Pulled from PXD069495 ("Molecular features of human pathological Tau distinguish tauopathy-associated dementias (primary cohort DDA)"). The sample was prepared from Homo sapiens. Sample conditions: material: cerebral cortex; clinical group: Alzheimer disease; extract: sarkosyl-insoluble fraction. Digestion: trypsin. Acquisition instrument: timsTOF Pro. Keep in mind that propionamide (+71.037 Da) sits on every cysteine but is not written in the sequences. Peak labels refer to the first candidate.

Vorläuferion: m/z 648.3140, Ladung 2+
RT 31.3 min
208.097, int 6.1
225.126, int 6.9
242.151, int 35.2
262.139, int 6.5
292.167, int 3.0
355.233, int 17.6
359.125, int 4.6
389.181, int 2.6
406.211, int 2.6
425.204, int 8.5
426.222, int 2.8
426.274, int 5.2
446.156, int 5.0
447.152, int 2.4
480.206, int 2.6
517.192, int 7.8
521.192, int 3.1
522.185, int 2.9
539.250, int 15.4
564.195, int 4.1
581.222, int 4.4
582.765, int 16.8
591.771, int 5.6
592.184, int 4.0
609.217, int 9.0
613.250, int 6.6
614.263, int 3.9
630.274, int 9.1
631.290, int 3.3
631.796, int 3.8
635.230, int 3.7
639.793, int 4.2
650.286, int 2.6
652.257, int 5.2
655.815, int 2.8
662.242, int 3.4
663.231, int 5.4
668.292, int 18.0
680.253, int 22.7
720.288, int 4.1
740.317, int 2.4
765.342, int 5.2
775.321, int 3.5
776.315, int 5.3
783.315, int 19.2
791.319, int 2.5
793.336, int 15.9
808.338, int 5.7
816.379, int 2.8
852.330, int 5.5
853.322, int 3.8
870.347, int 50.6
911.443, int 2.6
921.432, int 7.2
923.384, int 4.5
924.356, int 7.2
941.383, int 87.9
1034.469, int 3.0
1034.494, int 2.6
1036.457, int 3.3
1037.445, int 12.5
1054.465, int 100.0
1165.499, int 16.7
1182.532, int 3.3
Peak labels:
225.13 b2-NH3
242.15 b2
262.14 y2
292.17 int(YK)
355.23 b3
406.21 int(NYK)
425.20 y3
426.27 b4
522.19 int(DENY)
539.25 y4
582.77 y10-H2O++
591.77 y10++
639.79 p-NH3++
650.29 y5-H2O
668.29 y5
783.32 y6
852.33 y7-H2O
853.32 y7-NH3
870.35 y7
923.38 y8-H2O
924.36 y8-NH3
941.38 y8
1034.47 b9
1036.46 y9-H2O
1037.45 y9-NH3
1054.47 y9
1165.50 y10-NH3
1182.53 y10
Top candidate: LQIASDENYKD (0.99)
Formula: C55H86N14O22
Monoisotopic mass: 1294.6041 Da
Precursor mass error: +7.2 ppm
Bond coverage: 9 of 10
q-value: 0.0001
Cleavage: one end was not made by the enzyme
Stretches of unproven order: K10-D11